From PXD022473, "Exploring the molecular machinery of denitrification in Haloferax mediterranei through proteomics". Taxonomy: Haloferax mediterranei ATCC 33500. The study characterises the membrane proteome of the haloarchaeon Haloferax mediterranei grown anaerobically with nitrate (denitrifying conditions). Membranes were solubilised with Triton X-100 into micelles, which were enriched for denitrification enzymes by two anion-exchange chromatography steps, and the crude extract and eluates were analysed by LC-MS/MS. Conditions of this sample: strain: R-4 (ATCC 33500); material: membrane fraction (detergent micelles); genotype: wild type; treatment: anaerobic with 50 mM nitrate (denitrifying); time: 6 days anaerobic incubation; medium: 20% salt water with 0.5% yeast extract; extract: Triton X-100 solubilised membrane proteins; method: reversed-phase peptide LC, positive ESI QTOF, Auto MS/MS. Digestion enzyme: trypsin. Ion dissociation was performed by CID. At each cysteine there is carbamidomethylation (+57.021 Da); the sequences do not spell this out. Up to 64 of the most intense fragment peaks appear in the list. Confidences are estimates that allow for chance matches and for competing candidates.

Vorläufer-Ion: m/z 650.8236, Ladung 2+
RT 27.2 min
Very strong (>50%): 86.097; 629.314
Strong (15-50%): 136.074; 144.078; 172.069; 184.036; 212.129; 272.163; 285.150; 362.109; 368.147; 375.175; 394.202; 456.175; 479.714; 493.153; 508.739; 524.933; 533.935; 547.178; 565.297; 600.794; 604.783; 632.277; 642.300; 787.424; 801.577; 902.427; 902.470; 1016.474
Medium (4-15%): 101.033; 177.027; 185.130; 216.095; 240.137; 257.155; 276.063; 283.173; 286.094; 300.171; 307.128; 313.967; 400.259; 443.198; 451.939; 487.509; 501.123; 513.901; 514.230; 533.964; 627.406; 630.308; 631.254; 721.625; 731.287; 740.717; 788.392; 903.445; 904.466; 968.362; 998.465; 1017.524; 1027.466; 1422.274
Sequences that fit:
- [+43.0058]-GAINDCGAVKPR (0.70)
Measured neutral mass: 1299.633 Da
Peaks accounted for:
400.259,y3+
627.406,y6+
787.424,y7+
1016.474,y9+
565.297,y10++
101.033,b1+
172.069,b2+
514.230,b5+
731.287,b7+
998.465,y9-H2O+
144.078,a2+
642.300,precursor-NH3++
86.097,imm(L/I)